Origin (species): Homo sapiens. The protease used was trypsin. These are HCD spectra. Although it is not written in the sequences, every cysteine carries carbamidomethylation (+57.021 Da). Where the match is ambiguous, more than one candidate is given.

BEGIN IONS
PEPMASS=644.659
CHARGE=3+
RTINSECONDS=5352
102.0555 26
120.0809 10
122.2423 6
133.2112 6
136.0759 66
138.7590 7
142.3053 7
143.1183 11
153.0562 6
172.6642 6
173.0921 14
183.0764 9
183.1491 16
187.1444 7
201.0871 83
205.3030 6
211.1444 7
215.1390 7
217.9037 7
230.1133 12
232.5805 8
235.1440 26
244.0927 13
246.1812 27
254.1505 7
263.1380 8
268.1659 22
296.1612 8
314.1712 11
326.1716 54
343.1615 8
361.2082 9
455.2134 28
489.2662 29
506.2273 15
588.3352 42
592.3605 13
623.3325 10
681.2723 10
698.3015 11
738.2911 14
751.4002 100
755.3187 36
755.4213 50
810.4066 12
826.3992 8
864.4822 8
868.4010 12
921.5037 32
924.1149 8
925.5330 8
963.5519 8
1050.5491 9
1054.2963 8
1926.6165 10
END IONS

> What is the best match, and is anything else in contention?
{"Q[+0.9840]AIPLDENEGIYVQDVK": "99%"}

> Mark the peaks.
y6: 751.4002
b2: 201.0871
imm Y: 136.0759
int PLD: 326.1716
y5: 588.3352
y8: 921.5037
y4: 489.2662
int PLDE: 455.2134
y2: 246.1812
a1: 102.0555
int YV-CO: 235.1440
int IP-CO: 183.1491
int YVQD: 506.2273
a2: 173.0921
int EN: 244.0927
b3: 314.1712
int PLDENE: 698.3015
b2-H2O: 183.0764
y3: 361.2082
y9: 1050.5491
y7: 864.4822
int VQD: 343.1615
b3-H2O: 296.1612
int YV: 263.1380
int IP: 211.1444